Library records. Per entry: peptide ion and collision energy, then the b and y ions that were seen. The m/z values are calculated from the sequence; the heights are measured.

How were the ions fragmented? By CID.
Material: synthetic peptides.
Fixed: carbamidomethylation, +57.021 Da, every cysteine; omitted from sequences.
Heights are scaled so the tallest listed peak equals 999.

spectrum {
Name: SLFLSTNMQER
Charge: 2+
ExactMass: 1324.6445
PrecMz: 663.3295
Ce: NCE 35
m/z	INTENSITY	Ion
201.123	25	b2
304.162	100	y2
348.192	350	b3
432.220	125	y3
433.195	100	y7++
461.276	300	b4
489.737	50	y8++
548.308	225	b5
563.261	999	y4
649.356	50	b6
677.304	250	y5
763.398	50	b7
778.351	375	y6
865.383	924	y7
894.439	100	b8
978.467	350	y8
1022.498	75	b9
1125.536	125	y9
1151.540	50	b10
}

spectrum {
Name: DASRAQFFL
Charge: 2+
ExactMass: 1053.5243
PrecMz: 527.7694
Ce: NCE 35
m/z	INTENSITY	Ion
187.071	10	b2
279.170	230	y2
388.688	50	b7++
426.239	190	y3
430.204	30	b4
434.737	10	y7++
462.222	999	b8++
501.242	50	b5
554.297	30	y4
625.334	20	y5
629.300	300	b6
776.369	380	b7
781.436	20	y6
868.468	40	y7
923.437	190	b8
}

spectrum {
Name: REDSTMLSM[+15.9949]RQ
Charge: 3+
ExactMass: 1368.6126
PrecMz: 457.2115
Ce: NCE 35
m/z	INTENSITY	Ion
147.076	130	y1
201.093	40	b3++
269.126	210	y4++
286.151	40	b2
303.178	110	y2
325.668	490	y5++
360.653	140	b6++
391.188	190	y6++
401.178	20	b3
417.195	789	b7++
441.712	40	y7++
450.213	170	y3
488.210	40	b4
534.228	30	b9++
537.245	999	y4
589.258	390	b5
612.279	300	b10++
650.329	320	y5
720.298	819	b6
781.370	30	y6
833.382	110	b7
}

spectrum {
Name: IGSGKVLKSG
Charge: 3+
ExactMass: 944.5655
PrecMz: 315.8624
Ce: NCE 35
m/z	INTENSITY	Ion
163.071	10	y2
171.113	30	b2
222.134	10	b5++
252.163	70	y5++
258.145	20	b3
271.668	10	b6++
291.166	10	y3
388.237	260	y8++
404.250	40	y4
416.748	999	y9++
443.261	20	b5
503.319	10	y5
}

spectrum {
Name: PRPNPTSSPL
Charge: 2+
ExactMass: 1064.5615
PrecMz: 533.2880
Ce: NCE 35
m/z	INTENSITY	Ion
229.155	909	y2
254.161	230	b2
316.187	190	y3
332.182	20	b6++
375.698	10	b7++
403.219	20	y4
419.214	90	b8++
465.257	180	b4
467.741	140	b9++
484.762	10	y9++
504.266	10	y5
562.310	20	b5
601.319	140	y6
663.357	170	b6
750.389	260	b7
812.415	280	y8
837.421	999	b8
}

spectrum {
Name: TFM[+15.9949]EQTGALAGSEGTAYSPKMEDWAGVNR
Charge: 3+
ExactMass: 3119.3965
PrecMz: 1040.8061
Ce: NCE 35
m/z	INTENSITY	Ion
396.159	23	b3
445.252	46	y4
516.289	23	y5
525.201	46	b4
603.290	70	y10++
651.817	128	y11++
653.260	105	b5
695.333	174	y12++
702.368	290	y6
754.308	105	b6
776.864	81	y13++
811.329	46	b7
812.383	139	y14++
817.395	35	y7
862.907	35	y15++
882.366	93	b8
891.417	174	y16++
946.438	209	y8
955.939	116	y17++
995.450	198	b9
999.455	116	y18++
1022.470	70	b20++
1027.965	941	y19++
1063.484	976	y20++
1066.487	116	b10
1077.478	35	y9
1087.990	35	b21++
1120.026	697	y21++
1123.509	58	b11
1152.512	23	b22++
1155.545	302	y22++
1184.055	999	y23++
1205.573	35	y10
1210.025	58	b23++
1210.541	93	b12
1234.579	441	y24++
1298.608	360	y25++
1302.626	81	y11
1303.065	58	b24++
1339.583	23	b13
1363.130	372	y26++
1389.658	46	y12
1396.605	12	b14
1416.628	35	b27++
1436.647	46	y27++
1497.653	12	b15
1568.690	23	b16
}

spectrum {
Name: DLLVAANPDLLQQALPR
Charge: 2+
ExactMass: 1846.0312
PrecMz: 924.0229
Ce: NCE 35
m/z	INTENSITY	Ion
272.172	130	y2
342.202	50	b3
385.256	120	y3
441.271	70	b4
456.293	60	y4
512.308	80	b5
527.306	10	y9++
583.345	120	b6
584.352	120	y5
632.854	30	y11++
697.388	190	b7
703.891	20	y13++
712.410	140	y6
753.425	140	y14++
794.441	60	b8
809.967	140	y15++
825.494	120	y7
866.509	130	y16++
909.468	50	b9
938.578	30	y8
1022.552	60	b10
1053.605	50	y9
1135.636	110	b11
1150.658	999	y10
1263.694	60	b12
1264.701	340	y11
1335.738	160	y12
1391.753	50	b13
1406.775	170	y13
1462.790	150	b14
1505.844	20	y14
1575.874	569	b15
1672.927	10	b16
}

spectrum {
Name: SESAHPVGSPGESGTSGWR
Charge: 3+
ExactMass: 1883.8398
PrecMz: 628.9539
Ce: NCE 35
m/z	INTENSITY	Ion
217.082	79	b2
304.114	32	b3
361.198	48	y2
375.680	63	y7++
418.220	333	y3
426.696	48	b9++
440.201	16	y8++
475.222	48	b10++
503.733	79	b11++
505.252	317	y4
512.210	127	b5
517.239	999	y10++
560.755	79	y11++
568.254	619	b12++
589.265	111	y12++
606.299	301	y5
609.263	16	b6
611.770	523	b13++
640.281	111	b14++
663.321	555	y6
687.326	79	y14++
690.805	301	b15++
708.331	111	b7
734.321	270	b16++
750.353	587	y7
762.832	48	b17++
765.353	63	b8
791.374	32	y16++
834.890	412	y17++
852.385	714	b9
855.871	95	b18++
879.396	48	y8
936.417	63	y9
1006.459	95	b11
1033.470	32	y10
1135.501	143	b12
}

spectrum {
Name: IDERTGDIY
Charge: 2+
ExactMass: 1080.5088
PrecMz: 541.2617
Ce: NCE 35
m/z	INTENSITY	Ion
182.081	360	y1
229.118	80	b2
295.165	140	y2
358.161	20	b3
362.685	10	y6++
394.183	130	b7++
410.192	30	y3
427.206	40	y7++
450.725	539	b8++
467.214	20	y4
484.720	30	y8++
514.262	100	b4
568.261	30	y5
615.310	40	b5
672.331	70	b6
724.362	50	y6
787.358	460	b7
853.405	150	y7
900.442	999	b8
968.432	80	y8
}

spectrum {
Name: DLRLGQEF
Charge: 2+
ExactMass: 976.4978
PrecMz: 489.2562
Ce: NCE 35
m/z	INTENSITY	Ion
166.086	340	y1
229.118	120	b2
278.166	50	b5++
295.129	150	y2
342.195	50	b6++
385.219	719	b3
406.717	589	b7++
423.187	70	y3
431.743	30	y7++
480.209	390	y4
498.303	200	b4
555.325	150	b5
593.293	559	y5
683.383	649	b6
749.394	390	y6
812.426	999	b7
}

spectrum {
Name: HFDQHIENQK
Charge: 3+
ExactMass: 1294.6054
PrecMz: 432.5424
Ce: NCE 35
m/z	INTENSITY	Ion
147.113	22	y1
275.171	22	y2
285.135	87	b2
316.174	43	y5++
333.143	358	b5++
384.704	87	y6++
389.214	217	y3
400.162	999	b3
448.733	369	y7++
454.206	87	b7++
506.246	119	y8++
511.228	174	b8++
518.257	445	y4
528.220	282	b4
575.257	217	b9++
579.781	423	y9++
631.341	348	y5
665.279	163	b5
768.400	22	y6
778.363	22	b6
}

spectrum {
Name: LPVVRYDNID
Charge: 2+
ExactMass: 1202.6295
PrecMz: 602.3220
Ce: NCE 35
m/z	INTENSITY	Ion
211.144	65	b2
247.129	82	y2
310.213	65	b3
361.172	33	y3
409.281	49	b4
422.240	213	b7++
479.261	737	b8++
497.254	33	y8++
535.803	999	b9++
545.780	950	y9++
565.382	180	b5
639.262	49	y5
728.445	82	b6
795.363	229	y6
843.472	197	b7
894.432	311	y7
957.515	786	b8
993.500	328	y8
1070.599	49	b9
1090.553	115	y9
}

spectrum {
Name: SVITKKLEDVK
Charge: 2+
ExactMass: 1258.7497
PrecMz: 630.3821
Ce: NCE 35
m/z	INTENSITY	Ion
187.108	50	b2
246.181	569	y2
300.192	40	b3
329.218	20	b6++
361.208	120	y3
401.239	90	b4
430.266	40	y7++
450.282	10	b8++
480.790	160	y8++
490.251	90	y4
507.795	40	b9++
529.334	70	b5
537.332	519	y9++
557.329	80	b10++
586.866	60	y10++
603.335	230	y5
657.429	60	b6
731.430	350	y6
770.513	90	b7
859.525	190	y7
899.556	160	b8
960.572	270	y8
1014.583	999	b9
1073.656	130	y9
1113.651	190	b10
}

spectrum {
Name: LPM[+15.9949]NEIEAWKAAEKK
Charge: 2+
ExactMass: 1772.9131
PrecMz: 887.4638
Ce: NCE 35
m/z	INTENSITY	Ion
546.325	67	y5
601.265	67	b5
674.420	111	y6
708.878	22	y12++
714.349	67	b6
750.364	488	b13++
782.395	133	y13++
830.922	311	y14++
843.392	999	b7
860.499	67	y7
914.429	22	b8
931.536	111	y8
1060.579	89	y9
1100.508	44	b9
1173.663	89	y10
1228.603	44	b10
1299.640	22	b11
1416.748	22	y12
}